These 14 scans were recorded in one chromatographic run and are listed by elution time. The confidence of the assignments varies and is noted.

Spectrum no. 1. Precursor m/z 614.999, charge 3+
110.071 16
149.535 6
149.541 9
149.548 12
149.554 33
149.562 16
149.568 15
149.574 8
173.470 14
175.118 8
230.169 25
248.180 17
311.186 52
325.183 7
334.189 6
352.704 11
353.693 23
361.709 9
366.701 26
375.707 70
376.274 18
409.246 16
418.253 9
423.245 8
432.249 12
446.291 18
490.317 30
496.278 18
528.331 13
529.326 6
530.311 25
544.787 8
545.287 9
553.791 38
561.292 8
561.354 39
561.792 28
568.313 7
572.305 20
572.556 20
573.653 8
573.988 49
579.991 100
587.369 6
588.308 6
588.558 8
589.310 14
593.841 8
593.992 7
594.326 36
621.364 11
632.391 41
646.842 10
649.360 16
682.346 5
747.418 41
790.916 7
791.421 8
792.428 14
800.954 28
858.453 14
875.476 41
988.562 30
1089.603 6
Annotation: -
Call: none found

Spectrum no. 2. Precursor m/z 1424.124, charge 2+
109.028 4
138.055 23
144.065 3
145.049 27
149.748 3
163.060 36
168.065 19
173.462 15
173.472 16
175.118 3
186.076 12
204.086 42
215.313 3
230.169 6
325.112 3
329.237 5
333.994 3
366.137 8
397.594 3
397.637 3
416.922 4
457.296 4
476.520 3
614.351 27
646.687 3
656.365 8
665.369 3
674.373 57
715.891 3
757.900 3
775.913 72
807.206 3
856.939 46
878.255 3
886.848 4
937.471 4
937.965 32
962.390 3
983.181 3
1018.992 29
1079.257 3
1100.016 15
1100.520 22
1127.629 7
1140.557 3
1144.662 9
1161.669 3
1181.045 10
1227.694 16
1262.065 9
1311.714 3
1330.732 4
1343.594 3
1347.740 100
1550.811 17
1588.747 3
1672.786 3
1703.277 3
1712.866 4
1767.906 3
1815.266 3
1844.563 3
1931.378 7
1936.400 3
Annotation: -
Call: not identified

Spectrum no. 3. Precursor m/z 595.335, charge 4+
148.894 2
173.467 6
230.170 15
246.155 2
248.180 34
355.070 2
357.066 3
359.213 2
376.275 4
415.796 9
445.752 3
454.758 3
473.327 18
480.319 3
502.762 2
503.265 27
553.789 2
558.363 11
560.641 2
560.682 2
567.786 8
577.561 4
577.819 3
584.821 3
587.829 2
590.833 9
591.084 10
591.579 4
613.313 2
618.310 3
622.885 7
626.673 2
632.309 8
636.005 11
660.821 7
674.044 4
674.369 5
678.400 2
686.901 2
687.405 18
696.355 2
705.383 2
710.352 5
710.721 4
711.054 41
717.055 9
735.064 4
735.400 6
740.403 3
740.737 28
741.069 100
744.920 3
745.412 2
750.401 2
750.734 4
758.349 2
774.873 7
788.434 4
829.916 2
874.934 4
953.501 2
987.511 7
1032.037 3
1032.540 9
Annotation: -
Call: unidentified

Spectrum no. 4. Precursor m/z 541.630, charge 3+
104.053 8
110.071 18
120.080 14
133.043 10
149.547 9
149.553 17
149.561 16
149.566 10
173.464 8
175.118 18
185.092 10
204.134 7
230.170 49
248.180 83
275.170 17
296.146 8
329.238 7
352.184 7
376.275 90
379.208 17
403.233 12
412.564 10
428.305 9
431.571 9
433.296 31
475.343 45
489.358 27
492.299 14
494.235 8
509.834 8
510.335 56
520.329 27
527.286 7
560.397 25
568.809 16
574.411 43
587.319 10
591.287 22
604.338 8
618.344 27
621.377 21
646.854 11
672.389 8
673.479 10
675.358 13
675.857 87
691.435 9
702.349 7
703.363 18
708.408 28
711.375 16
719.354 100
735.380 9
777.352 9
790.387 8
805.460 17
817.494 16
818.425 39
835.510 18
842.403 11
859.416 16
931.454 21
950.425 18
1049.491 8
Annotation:
* 230.170 = whole tag
* 376.275 = y1
* 403.233 = y6 2+
* 433.296 = y2
* 520.329 = y3
* 621.377 = y4
* 708.408 = y5
* 719.354 = b4
* 805.460 = y6
* 818.425 = b5
Call: [+229.1629]-SWTDVPSTSGK[+229.1629] (confidence 99%)

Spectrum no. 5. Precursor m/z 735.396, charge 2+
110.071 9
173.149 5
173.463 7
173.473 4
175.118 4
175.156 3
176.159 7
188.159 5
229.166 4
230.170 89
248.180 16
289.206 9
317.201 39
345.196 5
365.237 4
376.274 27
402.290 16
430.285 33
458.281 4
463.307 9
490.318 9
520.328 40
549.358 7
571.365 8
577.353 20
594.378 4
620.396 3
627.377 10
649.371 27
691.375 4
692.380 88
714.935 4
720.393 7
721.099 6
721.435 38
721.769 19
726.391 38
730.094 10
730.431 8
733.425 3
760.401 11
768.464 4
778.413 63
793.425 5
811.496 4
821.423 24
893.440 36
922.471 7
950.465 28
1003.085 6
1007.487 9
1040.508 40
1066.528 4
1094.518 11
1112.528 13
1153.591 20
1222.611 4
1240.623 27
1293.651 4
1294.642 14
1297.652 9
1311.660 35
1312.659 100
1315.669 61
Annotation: -
Call: not identified

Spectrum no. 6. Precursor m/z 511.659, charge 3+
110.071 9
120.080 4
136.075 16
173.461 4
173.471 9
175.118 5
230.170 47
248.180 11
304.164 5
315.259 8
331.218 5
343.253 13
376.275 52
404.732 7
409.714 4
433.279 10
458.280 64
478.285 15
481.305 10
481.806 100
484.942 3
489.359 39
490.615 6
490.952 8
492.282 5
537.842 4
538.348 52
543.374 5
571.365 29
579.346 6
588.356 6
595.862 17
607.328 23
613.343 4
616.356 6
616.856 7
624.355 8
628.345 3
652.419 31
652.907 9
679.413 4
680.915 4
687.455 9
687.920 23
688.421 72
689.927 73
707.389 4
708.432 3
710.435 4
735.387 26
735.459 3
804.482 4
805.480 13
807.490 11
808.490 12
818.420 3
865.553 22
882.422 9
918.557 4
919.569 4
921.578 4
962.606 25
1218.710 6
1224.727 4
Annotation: -
Call: not identified

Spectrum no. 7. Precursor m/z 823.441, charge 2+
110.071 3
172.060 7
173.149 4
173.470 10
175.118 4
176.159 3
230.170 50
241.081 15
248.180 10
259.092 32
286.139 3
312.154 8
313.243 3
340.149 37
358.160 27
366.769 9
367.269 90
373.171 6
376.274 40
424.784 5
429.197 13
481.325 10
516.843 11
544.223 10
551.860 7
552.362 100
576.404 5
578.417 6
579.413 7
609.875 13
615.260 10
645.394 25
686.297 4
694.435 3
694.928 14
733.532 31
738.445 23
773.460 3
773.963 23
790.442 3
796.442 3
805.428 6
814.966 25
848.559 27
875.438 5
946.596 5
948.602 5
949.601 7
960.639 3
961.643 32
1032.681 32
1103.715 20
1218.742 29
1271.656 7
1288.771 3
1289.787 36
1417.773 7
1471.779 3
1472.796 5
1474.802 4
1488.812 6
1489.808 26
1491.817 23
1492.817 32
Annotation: -
Call: no reliable match

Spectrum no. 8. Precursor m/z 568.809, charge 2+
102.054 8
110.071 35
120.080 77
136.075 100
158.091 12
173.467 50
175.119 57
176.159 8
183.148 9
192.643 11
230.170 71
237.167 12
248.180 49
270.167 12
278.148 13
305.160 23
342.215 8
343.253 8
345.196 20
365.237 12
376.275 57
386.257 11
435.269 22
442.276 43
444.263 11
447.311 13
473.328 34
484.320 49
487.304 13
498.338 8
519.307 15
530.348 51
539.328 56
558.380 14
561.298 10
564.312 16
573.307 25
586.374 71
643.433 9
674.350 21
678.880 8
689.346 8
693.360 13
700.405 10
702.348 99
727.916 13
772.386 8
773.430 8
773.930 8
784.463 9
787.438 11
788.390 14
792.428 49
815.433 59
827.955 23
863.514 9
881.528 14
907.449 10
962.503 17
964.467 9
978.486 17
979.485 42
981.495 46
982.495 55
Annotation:
* 102.054 = Imm-E
* 120.080 = Imm-F
* 158.091 = y1-NH3
* 175.119 = y1
* 230.170 = whole tag
* 305.160 = y2-NH3
* 435.269 = y3
* 564.312 = y4
* 573.307 = b3
* 674.350 = a4
* 702.348 = b4
* 787.438 = a5
* 815.433 = b5
* 962.503 = b6
Call: [+229.1629]-EVDEIFR (confidence 30%); alternatively other (confidence 70%)

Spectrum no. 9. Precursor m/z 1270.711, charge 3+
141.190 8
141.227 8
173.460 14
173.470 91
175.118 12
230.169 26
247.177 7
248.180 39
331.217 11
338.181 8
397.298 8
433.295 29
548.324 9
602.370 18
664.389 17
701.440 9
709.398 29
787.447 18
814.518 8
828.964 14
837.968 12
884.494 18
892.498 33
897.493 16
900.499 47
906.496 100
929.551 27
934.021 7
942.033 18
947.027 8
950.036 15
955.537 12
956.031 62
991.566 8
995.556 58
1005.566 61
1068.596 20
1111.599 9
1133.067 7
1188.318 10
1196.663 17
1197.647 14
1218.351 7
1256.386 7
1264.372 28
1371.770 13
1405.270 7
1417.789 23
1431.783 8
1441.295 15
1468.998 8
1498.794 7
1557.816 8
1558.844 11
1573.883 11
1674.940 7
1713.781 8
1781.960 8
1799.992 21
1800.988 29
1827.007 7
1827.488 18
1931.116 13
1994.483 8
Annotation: -
Call: unidentified

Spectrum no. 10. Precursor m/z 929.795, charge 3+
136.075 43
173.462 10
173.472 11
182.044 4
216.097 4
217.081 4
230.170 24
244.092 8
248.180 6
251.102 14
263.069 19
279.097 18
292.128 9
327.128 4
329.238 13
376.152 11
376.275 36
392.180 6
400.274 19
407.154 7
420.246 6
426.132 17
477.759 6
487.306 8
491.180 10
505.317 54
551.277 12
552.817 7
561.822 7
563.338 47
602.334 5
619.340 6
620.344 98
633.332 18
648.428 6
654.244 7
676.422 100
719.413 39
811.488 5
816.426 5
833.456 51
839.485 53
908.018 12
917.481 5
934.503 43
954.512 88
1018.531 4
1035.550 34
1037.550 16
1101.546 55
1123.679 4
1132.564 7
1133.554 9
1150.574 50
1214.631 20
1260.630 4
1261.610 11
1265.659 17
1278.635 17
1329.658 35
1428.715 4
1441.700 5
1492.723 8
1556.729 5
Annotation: -
Call: not identified

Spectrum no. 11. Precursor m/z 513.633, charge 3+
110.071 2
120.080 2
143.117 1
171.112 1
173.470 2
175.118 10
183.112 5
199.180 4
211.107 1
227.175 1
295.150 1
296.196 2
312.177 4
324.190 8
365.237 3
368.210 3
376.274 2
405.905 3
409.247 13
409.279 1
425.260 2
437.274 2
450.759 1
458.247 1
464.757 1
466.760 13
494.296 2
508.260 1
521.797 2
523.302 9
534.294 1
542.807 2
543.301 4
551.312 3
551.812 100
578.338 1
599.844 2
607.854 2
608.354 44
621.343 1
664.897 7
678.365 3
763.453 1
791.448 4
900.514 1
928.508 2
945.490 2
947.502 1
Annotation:
* 110.071 = Imm-H
* 175.118 = y1
* 295.150 = y2-NH3
* 312.177 = y2
* 425.260 = y3
* 450.759 = b6 2+
* 900.514 = b6
Call: [+229.1629]-AQRSDLLTLHR (confidence 30%); alternatively other (confidence 70%)

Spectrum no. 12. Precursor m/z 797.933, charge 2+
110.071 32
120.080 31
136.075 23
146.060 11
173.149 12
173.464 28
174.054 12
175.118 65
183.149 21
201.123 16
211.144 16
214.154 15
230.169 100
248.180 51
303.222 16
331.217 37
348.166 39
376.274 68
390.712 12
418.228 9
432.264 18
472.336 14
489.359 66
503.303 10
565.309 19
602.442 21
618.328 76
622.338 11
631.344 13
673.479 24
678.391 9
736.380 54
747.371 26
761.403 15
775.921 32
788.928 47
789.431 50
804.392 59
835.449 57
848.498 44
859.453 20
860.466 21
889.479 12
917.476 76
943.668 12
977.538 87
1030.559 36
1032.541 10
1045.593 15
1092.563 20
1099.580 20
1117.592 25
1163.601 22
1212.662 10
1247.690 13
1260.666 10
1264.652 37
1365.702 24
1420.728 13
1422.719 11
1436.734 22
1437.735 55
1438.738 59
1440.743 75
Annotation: -
Call: unidentified

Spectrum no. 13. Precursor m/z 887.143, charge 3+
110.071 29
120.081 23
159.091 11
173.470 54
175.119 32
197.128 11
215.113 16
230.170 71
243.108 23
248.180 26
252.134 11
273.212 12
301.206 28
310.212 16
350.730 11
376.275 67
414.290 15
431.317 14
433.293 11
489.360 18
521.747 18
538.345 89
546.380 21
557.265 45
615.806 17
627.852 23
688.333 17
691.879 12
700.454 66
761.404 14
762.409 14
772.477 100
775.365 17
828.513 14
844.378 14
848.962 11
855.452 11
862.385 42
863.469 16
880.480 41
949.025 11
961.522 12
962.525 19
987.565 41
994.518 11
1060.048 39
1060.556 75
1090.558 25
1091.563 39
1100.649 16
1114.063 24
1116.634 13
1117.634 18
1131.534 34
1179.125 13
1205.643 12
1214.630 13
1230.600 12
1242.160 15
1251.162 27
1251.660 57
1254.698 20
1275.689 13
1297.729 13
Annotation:
* 230.170 = whole tag
* 376.275 = y1
* 489.360 = y2
* 546.380 = y3
* 688.333 = b4
* 772.477 = y5
* 775.365 = b5
* 987.565 = y7
* 1100.649 = y8
* 1131.534 = b9
* 1230.600 = b10
Call: [+229.1629]-DDEVSSPTAVESLLTNPEGLK[+229.1629] (confidence 90%)

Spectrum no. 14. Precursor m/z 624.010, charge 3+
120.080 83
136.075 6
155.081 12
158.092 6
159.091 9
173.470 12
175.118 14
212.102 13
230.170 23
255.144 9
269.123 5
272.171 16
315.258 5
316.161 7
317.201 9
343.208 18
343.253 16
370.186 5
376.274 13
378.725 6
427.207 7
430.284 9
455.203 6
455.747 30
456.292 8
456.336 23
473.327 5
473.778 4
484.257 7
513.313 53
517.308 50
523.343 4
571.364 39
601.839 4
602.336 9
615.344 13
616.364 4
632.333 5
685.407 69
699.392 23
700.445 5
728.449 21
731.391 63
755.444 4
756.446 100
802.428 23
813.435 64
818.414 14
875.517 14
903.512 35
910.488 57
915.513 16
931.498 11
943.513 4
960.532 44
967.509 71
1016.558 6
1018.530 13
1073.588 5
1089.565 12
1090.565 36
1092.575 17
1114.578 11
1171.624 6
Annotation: -
Call: unassigned

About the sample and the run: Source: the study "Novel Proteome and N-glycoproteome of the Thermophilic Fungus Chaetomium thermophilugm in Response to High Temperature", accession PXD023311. The sample was prepared from Thermochaetoides thermophila. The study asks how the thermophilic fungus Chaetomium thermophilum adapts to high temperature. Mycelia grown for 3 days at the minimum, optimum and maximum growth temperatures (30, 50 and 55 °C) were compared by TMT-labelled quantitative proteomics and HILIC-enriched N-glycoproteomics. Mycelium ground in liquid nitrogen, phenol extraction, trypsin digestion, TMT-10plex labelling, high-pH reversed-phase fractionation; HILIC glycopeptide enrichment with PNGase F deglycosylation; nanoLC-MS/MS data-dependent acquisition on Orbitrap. Sample conditions: strain: CGMCC 3.17990; material: mycelium; medium: CCM medium; time: 3 days growth; temperature: 30, 50 and 55 °C mixed in one TMT set; fraction: 7. Proteolysis was carried out with trypsin. Measured on Q Exactive Plus (HCD).